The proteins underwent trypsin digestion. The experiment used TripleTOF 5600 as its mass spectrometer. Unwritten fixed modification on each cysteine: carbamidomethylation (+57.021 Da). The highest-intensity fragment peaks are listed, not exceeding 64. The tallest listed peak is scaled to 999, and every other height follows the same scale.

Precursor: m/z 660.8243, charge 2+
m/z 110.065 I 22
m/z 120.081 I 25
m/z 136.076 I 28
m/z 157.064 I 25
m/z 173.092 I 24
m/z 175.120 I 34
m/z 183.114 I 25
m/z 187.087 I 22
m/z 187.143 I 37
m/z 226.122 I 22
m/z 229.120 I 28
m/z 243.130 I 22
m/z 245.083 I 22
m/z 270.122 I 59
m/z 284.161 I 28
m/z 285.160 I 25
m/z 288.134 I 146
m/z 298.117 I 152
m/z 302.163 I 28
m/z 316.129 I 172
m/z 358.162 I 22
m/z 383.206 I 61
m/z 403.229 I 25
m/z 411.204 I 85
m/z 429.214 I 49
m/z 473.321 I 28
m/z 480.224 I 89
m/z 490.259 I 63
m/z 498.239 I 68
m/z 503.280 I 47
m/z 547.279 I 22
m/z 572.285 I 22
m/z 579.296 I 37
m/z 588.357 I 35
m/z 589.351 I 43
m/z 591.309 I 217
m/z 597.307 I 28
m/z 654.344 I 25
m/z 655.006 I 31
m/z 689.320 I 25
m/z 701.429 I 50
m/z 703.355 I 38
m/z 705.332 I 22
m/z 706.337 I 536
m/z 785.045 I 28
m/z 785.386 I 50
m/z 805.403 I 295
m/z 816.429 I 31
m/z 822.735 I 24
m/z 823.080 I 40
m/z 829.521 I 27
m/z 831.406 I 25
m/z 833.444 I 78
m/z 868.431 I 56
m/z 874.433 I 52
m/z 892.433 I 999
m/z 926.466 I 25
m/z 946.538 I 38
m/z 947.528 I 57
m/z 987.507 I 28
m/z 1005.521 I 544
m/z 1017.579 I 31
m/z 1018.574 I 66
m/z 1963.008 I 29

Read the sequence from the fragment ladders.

The neutral mass of the precursor (m/z 660.8243, 2+) is 1319.634 Da.

Here is the y series, read from the C-terminus and starting from water plus a proton (19.018):
y1 175.120: +156.102 = R
y3 403.229: +228.109 = possibly D + L/I, or E + V, or M + P
y4 490.259: +87.030 = S
y5 591.309: +101.050 = T
y6 706.337: +115.028 = D
y7 805.403: +99.066 = V
y8 892.433: +87.030 = S
y9 1005.521: +113.088 = L/I
Subtracting the last y ion from MH+: 315.12 = possibly E + W

Starting from a proton (1.007), the b series reads from the N-terminus:
b2 316.129: +315.122 = possibly E + W
b3 429.214: +113.085 = L/I

So far the sequence reads <315.122>LSVDTS<228.109>R, with masses in place of the unread parts. Each L may be isoleucine.

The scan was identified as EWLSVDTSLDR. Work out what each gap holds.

Gap 315.122 -> EW (315.122)
Gap 228.109 -> LD (228.111)
Peptide mass: 1319.636 Da (calculated).

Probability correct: 0.99
Annotation: 175.120: y1 | 288.134: a2 | 298.117: b2-H2O | 316.129: b2 | 403.229: y3 | 411.204: b3-H2O | 429.214: b3 | 490.259: y4 | 498.239: b4-H2O | 591.309: y5 | 597.307: b5-H2O | 706.337: y6 | 805.403: y7 | 874.433: y8-H2O | 892.433: y8 | 987.507: y9-H2O | 1005.521: y9